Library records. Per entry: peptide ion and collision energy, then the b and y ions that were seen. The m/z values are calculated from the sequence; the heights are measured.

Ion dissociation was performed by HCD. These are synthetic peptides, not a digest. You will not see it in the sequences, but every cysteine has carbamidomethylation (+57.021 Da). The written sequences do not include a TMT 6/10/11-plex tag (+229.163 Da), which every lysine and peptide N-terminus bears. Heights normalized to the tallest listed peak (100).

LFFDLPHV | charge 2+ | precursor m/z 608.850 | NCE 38
<peaks>
255.145(22) = y2;
343.254(9) = b1;
352.198(21) = y3;
465.282(2) = y4;
490.323(11) = b2;
550.311(2) = b7(2+);
637.391(6) = b3;
752.418(100) = b4;
865.502(43) = b5;
962.555(1) = b6
</peaks>

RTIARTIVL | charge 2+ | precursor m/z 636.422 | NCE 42
<peaks>
132.102(15) = y1;
231.170(55) = y2;
336.224(5) = b4(2+);
344.254(100) = y3;
386.271(45) = b1;
393.266(70) = y7(2+);
414.274(62) = b5(2+);
443.790(10) = y8(2+);
464.798(25) = b6(2+);
487.319(5) = b2;
521.340(48) = b7(2+);
570.874(55) = b8(2+);
600.403(8) = b3;
601.403(10) = y5;
671.440(20) = b4;
672.440(30) = y6;
785.524(35) = y7;
886.572(75) = y8
</peaks>

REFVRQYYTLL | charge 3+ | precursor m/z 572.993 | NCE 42
<peaks>
132.102(100) = y1;
193.639(21) = b1(2+);
245.186(33) = y2;
258.161(14) = b2(2+);
331.695(3) = b3(2+);
381.229(7) = b4(2+);
386.271(26) = b1;
459.280(78) = b5(2+);
523.309(40) = b6(2+);
604.841(76) = b7(2+);
662.382(9) = b3;
666.353(5) = y10(2+);
686.372(62) = b8(2+);
736.896(38) = b9(2+);
761.451(9) = b4
</peaks>